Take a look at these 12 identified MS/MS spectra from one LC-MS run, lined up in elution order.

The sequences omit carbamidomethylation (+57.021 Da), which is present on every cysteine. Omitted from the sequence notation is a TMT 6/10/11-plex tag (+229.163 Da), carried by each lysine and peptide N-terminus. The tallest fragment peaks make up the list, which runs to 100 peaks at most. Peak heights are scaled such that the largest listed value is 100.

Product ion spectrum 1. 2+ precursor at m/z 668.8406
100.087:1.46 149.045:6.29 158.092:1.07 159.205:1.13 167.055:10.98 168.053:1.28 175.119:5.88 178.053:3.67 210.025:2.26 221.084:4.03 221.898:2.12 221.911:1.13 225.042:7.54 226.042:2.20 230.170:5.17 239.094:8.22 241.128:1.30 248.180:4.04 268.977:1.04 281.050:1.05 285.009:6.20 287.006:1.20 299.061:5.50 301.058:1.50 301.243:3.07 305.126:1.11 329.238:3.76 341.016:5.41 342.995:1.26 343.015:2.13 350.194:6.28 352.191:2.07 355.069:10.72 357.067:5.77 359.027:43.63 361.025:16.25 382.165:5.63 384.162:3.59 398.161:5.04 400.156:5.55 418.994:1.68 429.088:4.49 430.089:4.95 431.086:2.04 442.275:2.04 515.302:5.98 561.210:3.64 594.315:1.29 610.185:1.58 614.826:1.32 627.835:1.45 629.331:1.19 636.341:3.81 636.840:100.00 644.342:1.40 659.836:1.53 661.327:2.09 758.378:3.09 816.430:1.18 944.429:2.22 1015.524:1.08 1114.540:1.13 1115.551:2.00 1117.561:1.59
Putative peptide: VADETAQAM[Oxidation]R (confidence 0.90)
Ion assignments: 158.092 is y1-NH3, 175.119 is y1, 230.170 is tag ion, 301.243 is a1, 305.126 is y2-NH3, 329.238 is b1, 515.302 is b3, 629.331 is y6-CH4SO, 636.840 is precursor-CH4SO 2+, 644.342 is b4, 659.836 is precursor-H2O 2+, 758.378 is y7-CH4SO, 816.430 is b6, 1015.524 is b8

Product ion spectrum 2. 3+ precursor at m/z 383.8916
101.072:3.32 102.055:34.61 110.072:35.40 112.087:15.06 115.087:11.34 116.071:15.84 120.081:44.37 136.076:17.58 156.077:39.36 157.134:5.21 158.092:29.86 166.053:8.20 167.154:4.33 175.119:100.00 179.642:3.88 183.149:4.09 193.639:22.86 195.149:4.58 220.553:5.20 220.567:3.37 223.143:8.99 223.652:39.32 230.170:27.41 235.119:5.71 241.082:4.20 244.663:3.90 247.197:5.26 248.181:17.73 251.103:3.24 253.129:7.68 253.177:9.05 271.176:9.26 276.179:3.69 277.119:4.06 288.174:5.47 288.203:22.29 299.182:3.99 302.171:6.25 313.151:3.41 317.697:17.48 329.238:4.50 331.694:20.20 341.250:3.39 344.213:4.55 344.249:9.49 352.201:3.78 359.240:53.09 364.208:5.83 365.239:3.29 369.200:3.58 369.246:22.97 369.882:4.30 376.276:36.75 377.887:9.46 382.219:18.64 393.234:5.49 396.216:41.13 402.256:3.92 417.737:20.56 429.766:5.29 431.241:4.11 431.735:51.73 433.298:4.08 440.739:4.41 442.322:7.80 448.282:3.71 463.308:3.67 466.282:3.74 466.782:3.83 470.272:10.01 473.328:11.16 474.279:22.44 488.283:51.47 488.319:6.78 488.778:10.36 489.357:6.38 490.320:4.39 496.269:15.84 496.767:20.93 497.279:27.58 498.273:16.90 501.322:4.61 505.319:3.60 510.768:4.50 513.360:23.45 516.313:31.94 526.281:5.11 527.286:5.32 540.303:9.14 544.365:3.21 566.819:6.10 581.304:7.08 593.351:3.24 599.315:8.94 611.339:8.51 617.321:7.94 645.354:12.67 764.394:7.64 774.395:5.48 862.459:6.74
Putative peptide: RFEEALR (confidence 0.99)
Ion assignments: 102.055 is imm E, 112.087 is imm R-NH3, 120.081 is imm F, 158.092 is y1-NH3, 175.119 is y1, 193.639 is b1 2+, 230.170 is tag ion, 271.176 is y2-NH3, 277.119 is int(FE), 288.203 is y2, 331.694 is b3 2+, 359.240 is y3, 377.887 is precursor-H2O 3+, 396.216 is b4 2+, 431.735 is b5 2+, 470.272 is y4-H2O, 488.283 is y4, 516.313 is b2-NH3, 599.315 is y5-H2O, 617.321 is y5, 645.354 is b3-NH3, 764.394 is y6, 774.395 is b4-NH3, 862.459 is b5

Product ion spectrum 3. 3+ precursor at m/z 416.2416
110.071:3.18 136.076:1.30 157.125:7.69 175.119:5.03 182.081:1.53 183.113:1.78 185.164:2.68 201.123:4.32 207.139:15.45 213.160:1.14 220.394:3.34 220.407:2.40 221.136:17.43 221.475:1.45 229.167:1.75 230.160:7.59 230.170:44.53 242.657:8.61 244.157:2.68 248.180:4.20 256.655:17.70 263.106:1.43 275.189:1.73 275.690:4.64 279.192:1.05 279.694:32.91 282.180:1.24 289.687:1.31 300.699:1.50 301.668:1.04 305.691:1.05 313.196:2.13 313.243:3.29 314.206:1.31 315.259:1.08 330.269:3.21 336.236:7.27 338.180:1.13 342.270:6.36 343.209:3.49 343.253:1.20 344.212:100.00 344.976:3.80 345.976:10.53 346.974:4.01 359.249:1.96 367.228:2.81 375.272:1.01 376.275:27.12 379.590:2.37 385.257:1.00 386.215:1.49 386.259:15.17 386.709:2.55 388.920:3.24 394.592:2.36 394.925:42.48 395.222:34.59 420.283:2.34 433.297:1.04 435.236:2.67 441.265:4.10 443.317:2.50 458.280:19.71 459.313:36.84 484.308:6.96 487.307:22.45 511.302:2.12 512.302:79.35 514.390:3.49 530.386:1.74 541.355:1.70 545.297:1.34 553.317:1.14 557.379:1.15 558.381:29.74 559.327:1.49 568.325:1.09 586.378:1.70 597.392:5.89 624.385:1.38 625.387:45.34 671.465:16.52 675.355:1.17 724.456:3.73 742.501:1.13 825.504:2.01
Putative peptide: IDPTRPYR (confidence 0.90)
Ion assignments: 136.076 is imm Y, 175.119 is y1, 230.170 is tag ion, 315.259 is a1, 338.180 is y2, 343.253 is b1, 386.215 is y6-H2O 2+, 386.709 is y6-NH3 2+, 395.222 is y6 2+, 435.236 is y3, 458.280 is b2, 675.355 is y5-NH3

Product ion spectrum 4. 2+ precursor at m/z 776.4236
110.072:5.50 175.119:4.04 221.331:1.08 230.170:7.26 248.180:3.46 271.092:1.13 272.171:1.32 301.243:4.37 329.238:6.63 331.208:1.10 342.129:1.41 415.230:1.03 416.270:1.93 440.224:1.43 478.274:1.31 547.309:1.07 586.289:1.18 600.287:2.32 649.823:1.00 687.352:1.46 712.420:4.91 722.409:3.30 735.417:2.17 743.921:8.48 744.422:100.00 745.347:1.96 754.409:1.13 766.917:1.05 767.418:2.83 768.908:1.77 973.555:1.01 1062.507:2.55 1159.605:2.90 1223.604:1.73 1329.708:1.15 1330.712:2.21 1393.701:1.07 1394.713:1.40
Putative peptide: VSGTLNTAM[Oxidation]TVGR (confidence 0.90)
Ion assignments: 175.119 is y1, 230.170 is tag ion, 301.243 is a1, 329.238 is b1, 331.208 is y3, 415.230 is y4-NH3, 416.270 is b2, 744.422 is precursor-CH4SO 2+, 767.418 is precursor-H2O 2+, 973.555 is b8, 1159.605 is y12-CH4SO, 1223.604 is y12

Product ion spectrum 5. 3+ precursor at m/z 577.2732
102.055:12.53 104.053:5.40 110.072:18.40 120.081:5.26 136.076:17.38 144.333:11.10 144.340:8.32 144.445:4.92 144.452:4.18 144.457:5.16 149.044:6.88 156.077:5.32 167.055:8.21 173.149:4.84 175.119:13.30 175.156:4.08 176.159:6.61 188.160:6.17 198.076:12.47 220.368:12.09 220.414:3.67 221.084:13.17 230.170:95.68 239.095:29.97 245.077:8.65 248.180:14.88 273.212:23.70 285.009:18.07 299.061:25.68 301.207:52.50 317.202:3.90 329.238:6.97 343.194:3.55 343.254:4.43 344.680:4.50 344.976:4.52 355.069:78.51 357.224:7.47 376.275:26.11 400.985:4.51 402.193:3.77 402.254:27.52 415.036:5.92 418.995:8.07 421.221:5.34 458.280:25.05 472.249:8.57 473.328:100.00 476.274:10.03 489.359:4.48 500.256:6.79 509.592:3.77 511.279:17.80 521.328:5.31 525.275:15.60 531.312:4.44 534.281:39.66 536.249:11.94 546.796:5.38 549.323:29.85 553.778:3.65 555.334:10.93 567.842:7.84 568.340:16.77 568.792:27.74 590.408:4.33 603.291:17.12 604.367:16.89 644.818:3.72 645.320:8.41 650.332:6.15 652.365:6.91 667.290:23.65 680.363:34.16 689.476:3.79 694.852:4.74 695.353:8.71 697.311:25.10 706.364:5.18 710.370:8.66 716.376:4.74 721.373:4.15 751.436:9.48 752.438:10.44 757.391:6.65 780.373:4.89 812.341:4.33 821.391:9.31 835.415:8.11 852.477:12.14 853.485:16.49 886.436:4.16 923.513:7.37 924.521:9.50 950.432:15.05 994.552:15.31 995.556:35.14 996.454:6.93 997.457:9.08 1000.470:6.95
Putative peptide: VM[Oxidation]TEDEIMDM[Oxidation]VR (confidence 0.90)
Ion assignments: 102.055 is imm E, 104.053 is imm M, 175.119 is y1, 230.170 is tag ion, 329.238 is b1, 357.224 is y3-CH4SO, 421.221 is y3, 472.249 is y4-CH4SO, 476.274 is b2, 536.249 is y4, 549.323 is a3, 603.291 is y5-CH4SO, 667.290 is y5, 706.364 is b4, 716.376 is y6-CH4SO, 757.391 is b5-CH4SO, 780.373 is y6, 821.391 is b5, 886.436 is b6-CH4SO, 950.432 is b6

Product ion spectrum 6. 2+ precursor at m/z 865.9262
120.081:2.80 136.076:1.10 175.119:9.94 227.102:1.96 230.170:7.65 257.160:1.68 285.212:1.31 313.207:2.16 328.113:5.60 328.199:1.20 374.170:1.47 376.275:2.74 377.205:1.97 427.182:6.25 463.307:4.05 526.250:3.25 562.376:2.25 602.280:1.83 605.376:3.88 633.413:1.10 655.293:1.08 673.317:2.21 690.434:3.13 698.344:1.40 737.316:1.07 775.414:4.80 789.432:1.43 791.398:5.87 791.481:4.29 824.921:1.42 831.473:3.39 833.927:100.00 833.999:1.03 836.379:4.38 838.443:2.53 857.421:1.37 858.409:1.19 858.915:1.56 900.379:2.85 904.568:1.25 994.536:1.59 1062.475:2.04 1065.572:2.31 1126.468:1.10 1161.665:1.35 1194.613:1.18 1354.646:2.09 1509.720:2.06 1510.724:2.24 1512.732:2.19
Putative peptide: M[Oxidation]CEAYPEFLAVR (confidence 0.99)
Ion assignments: 120.081 is imm F, 136.076 is imm Y, 175.119 is y1, 230.170 is tag ion, 257.160 is y2-NH3, 328.199 is y3-NH3, 377.205 is b1, 602.280 is b3-CH4SO, 605.376 is y5, 673.317 is b4-CH4SO, 737.316 is b4, 831.473 is y7, 833.927 is precursor-CH4SO 2+, 836.379 is b5-CH4SO, 900.379 is b5, 994.536 is y8, 1062.475 is b7-CH4SO, 1065.572 is y9, 1126.468 is b7, 1194.613 is y10, 1354.646 is y11

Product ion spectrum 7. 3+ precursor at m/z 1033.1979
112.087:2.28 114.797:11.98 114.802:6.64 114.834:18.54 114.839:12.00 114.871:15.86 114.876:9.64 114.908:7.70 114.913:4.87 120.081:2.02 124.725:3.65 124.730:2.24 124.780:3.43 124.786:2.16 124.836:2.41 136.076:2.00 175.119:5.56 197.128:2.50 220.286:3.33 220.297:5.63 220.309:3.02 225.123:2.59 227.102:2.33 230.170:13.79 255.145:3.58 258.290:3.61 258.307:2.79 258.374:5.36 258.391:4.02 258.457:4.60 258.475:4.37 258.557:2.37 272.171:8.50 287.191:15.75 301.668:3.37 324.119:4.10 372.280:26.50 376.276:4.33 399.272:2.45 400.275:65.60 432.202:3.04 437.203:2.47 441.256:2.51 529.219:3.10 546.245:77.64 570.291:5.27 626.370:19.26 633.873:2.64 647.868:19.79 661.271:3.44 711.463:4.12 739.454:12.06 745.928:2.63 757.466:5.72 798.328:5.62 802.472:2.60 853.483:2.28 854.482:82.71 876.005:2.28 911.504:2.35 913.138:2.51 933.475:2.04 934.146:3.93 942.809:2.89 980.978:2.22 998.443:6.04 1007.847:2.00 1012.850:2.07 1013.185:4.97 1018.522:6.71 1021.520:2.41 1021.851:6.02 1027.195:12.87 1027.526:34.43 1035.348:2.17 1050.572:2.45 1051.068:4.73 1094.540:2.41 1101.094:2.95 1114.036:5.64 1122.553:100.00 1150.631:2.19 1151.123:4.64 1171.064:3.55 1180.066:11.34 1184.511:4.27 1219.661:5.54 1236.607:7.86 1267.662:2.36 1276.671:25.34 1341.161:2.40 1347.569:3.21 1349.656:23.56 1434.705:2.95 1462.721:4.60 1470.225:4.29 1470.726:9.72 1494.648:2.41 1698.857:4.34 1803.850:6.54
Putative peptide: GLPELDGLNRPVLFYGETVHDNCPR (confidence 0.99)
Ion assignments: 112.087 is imm R-NH3, 120.081 is imm F, 136.076 is imm Y, 175.119 is y1, 197.128 is int(PV), 227.102 is int(PE), 230.170 is tag ion, 255.145 is y2-NH3, 272.171 is y2, 287.191 is b1, 372.280 is a2, 400.275 is b2, 432.202 is y3, 441.256 is int(GLNR), 529.219 is y4-NH3, 546.245 is y4, 626.370 is b4, 647.868 is b10 2+, 661.271 is y5, 711.463 is a5, 739.454 is b5, 745.928 is b12 2+, 798.328 is y6, 802.472 is b13 2+, 854.482 is b6, 876.005 is b14 2+, 911.504 is b7, 998.443 is y8, 1027.195 is precursor-H2O 3+, 1027.526 is precursor-NH3 3+, 1050.572 is b17 2+, 1051.068 is b17 2+ isotope, 1101.094 is b18 2+, 1114.036 is y19-NH3 2+, 1122.553 is y19 2+, 1150.631 is b19 2+, 1171.064 is y20-H2O 2+, 1180.066 is y20 2+, 1184.511 is y10, 1236.607 is y21 2+, 1267.662 is b21-H2O 2+, 1276.671 is b21 2+, 1347.569 is y11, 1349.656 is y23 2+, 1494.648 is y12, 1803.850 is y15

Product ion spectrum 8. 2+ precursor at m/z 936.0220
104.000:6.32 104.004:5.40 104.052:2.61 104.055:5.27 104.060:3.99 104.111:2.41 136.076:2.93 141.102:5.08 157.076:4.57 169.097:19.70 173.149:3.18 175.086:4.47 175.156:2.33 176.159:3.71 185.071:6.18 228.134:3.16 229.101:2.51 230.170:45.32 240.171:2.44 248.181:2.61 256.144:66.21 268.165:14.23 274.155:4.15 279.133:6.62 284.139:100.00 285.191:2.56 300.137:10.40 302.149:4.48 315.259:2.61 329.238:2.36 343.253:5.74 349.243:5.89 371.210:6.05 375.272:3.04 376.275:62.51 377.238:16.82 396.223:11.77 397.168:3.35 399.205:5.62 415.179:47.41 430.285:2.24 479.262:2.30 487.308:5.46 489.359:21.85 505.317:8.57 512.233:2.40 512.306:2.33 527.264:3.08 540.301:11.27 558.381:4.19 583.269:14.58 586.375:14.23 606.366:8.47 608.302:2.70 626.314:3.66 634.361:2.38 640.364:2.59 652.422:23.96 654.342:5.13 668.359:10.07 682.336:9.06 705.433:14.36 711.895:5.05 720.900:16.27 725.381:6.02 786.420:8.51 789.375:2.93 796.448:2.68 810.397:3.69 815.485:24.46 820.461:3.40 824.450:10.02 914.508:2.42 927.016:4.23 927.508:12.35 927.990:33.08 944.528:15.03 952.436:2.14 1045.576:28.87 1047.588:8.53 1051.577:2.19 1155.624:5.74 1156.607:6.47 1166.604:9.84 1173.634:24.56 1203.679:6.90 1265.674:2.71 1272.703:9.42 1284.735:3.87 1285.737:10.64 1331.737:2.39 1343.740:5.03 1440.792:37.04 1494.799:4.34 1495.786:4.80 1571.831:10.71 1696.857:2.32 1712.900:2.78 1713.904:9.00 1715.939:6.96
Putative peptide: FYQGVLNDVTEK (confidence 0.99)
Ion assignments: 136.076 is imm Y, 230.170 is tag ion, 349.243 is a1, 376.275 is y1, 377.238 is b1, 487.308 is y2-H2O, 505.317 is y2, 512.306 is a2, 540.301 is b2, 606.366 is y3, 640.364 is a3, 668.359 is b3, 705.433 is y4, 725.381 is b4, 820.461 is y5, 824.450 is b5, 927.016 is precursor-H2O 2+, 927.508 is precursor-NH3 2+, 1047.588 is y7, 1051.577 is b7, 1166.604 is b8, 1203.679 is y9, 1265.674 is b9, 1331.737 is y10, 1494.799 is y11

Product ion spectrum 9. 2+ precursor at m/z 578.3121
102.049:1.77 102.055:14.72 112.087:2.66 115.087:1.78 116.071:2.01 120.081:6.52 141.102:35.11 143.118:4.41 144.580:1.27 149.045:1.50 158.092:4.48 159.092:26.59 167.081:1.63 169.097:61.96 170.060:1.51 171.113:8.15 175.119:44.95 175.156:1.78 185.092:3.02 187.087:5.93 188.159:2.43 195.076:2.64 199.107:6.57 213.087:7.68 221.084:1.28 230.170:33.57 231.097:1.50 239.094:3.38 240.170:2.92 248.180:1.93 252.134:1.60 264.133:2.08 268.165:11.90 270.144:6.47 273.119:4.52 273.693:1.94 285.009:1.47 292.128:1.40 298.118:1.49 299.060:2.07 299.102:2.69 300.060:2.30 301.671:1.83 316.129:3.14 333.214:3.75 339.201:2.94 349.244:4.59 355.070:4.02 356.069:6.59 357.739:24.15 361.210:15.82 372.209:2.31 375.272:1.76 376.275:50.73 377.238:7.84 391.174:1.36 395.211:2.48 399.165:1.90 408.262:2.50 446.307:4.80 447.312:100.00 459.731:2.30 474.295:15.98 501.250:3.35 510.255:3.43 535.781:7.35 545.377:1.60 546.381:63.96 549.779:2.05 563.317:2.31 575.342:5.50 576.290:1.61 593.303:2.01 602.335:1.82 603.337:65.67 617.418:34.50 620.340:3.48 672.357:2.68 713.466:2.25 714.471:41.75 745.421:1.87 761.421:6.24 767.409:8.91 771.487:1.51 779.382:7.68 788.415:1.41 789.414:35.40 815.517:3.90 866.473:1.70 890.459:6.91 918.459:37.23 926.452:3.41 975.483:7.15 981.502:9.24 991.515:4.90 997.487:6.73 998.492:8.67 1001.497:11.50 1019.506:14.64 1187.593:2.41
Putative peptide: FWGFVDR (confidence 0.90)
Ion assignments: 112.087 is imm R-NH3, 120.081 is imm F, 158.092 is y1-NH3, 159.092 is imm W, 175.119 is y1, 230.170 is tag ion, 273.119 is y2-NH3, 349.244 is a1, 377.238 is b1, 563.317 is b2, 593.303 is y5, 620.340 is b3, 767.409 is b4, 779.382 is y6, 866.473 is b5, 981.502 is b6

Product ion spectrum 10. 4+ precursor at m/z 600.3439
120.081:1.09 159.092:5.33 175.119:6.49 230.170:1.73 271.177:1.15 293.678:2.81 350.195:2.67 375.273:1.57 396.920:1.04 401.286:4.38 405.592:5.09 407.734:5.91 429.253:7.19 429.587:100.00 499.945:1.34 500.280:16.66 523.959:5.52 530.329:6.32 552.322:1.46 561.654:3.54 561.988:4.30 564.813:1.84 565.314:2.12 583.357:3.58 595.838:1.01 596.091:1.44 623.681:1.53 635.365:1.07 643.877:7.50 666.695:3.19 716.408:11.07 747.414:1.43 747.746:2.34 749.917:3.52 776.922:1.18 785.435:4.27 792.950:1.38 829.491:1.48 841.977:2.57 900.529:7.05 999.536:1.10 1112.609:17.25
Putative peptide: RAELDKDPDAIWEILR (confidence 0.99)
Ion assignments: 159.092 is imm W, 175.119 is y1, 230.170 is tag ion, 271.177 is y2-NH3, 293.678 is b3 2+, 350.195 is y5-NH3 2+, 401.286 is y3, 407.734 is b5 2+, 429.587 is b7 3+, 500.280 is b9 3+, 523.959 is b10 3+, 530.329 is y4, 561.654 is b11 3+, 561.988 is b11 3+ isotope, 595.838 is precursor-H2O 4+, 596.091 is precursor-NH3 4+, 623.681 is b12 3+, 635.365 is b7-NH3 2+, 643.877 is b7 2+, 666.695 is b13 3+, 716.408 is y5, 749.917 is b9 2+, 776.922 is b10-NH3 2+, 785.435 is b10 2+, 792.950 is y11 2+, 829.491 is y6, 841.977 is b11 2+, 900.529 is y7, 999.536 is b13 2+, 1112.609 is y9

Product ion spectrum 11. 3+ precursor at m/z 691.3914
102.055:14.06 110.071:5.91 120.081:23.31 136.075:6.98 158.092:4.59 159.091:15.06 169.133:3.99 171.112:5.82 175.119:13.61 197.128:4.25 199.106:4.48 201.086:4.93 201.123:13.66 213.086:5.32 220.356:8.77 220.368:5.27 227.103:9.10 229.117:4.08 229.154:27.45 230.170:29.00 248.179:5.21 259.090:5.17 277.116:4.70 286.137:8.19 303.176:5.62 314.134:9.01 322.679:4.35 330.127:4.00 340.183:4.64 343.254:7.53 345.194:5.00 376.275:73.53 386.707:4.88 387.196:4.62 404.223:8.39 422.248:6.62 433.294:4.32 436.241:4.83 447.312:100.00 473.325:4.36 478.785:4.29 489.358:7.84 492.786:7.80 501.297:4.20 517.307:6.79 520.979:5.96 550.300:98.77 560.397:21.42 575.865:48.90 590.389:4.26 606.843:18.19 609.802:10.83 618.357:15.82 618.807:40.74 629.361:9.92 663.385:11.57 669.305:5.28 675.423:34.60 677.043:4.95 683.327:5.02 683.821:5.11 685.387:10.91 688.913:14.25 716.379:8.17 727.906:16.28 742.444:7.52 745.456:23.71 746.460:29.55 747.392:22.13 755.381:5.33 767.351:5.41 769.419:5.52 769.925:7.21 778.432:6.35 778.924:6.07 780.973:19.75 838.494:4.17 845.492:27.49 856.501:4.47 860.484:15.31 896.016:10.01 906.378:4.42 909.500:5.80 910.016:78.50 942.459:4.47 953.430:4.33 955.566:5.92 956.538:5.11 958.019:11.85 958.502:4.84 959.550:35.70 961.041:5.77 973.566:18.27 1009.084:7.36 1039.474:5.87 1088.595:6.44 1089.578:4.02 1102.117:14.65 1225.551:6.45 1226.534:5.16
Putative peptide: EREQVLDIIETITGAR (confidence 0.98)
Ion assignments: 102.055 is imm E, 158.092 is y1-NH3, 175.119 is y1, 230.170 is tag ion, 303.176 is y3, 322.679 is b3 2+, 386.707 is b4 2+, 387.196 is y4-NH3, 404.223 is y4, 436.241 is b5 2+, 492.786 is b6 2+, 517.307 is y5, 550.300 is b7 2+, 606.843 is b8 2+, 618.357 is y6, 663.385 is b9 2+, 685.387 is precursor-H2O 3+, 727.906 is b10 2+, 747.392 is y7, 755.381 is b4-NH3, 769.419 is b11-H2O 2+, 769.925 is b11-NH3 2+, 778.432 is b11 2+, 860.484 is y8, 955.566 is y9-H2O, 956.538 is y9-NH3, 973.566 is y9, 1088.595 is y10

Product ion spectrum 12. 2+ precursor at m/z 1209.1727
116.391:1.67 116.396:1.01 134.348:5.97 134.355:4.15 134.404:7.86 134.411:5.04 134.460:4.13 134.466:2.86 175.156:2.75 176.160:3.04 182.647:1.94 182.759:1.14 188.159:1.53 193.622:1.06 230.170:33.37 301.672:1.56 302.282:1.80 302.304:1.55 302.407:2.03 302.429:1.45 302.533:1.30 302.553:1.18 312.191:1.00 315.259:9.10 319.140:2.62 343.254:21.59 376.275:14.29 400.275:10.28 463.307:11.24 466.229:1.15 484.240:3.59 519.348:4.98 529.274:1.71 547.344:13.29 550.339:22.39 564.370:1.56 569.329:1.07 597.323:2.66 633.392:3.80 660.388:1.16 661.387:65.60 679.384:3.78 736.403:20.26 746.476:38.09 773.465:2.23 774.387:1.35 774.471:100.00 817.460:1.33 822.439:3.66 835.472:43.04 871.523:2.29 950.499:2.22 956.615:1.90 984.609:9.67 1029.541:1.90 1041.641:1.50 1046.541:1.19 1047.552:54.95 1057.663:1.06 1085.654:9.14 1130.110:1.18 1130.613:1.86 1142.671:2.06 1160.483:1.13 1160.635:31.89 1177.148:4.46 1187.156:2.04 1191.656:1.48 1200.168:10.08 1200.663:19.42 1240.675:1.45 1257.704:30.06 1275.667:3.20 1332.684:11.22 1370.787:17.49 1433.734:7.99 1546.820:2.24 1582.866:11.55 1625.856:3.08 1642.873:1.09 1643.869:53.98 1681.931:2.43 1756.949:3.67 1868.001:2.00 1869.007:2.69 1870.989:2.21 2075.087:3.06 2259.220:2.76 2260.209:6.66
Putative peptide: IGFNIPLTGDIPDVGESSK (confidence 0.99)
Ion assignments: 230.170 is tag ion, 312.191 is int(PLT), 315.259 is a1, 319.140 is int(GFN), 343.254 is b1, 376.275 is y1, 400.275 is b2, 463.307 is y2, 484.240 is int(PLTGD), 519.348 is a3, 547.344 is b3, 550.339 is y3, 597.323 is int(PLTGDI), 633.392 is a4, 661.387 is b4, 679.384 is y4, 736.403 is y5, 746.476 is a5, 774.471 is b5, 817.460 is y6-H2O, 822.439 is y14 2+, 835.472 is y6, 871.523 is b6, 950.499 is y7, 956.615 is a7, 984.609 is b7, 1029.541 is y8-H2O, 1047.552 is y8, 1057.663 is a8, 1085.654 is b8, 1142.671 is b9, 1160.635 is y9, 1200.168 is precursor-H2O 2+, 1200.663 is precursor-NH3 2+, 1240.675 is b10-NH3, 1257.704 is b10, 1275.667 is y10, 1332.684 is y11, 1370.787 is b11, 1433.734 is y12, 1546.820 is y13, 1582.866 is b13, 1625.856 is y14-H2O, 1643.869 is y14, 1681.931 is b14, 1756.949 is y15, 1868.001 is b16, 1869.007 is b16 isotope, 1870.989 is y16, 2075.087 is y18

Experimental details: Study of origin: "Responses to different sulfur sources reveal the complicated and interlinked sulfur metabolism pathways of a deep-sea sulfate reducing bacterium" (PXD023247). The biological source of the sample is Oceanidesulfovibrio marinus. Enzyme used for proteolysis: trypsin. Setup: Q Exactive Plus, HCD.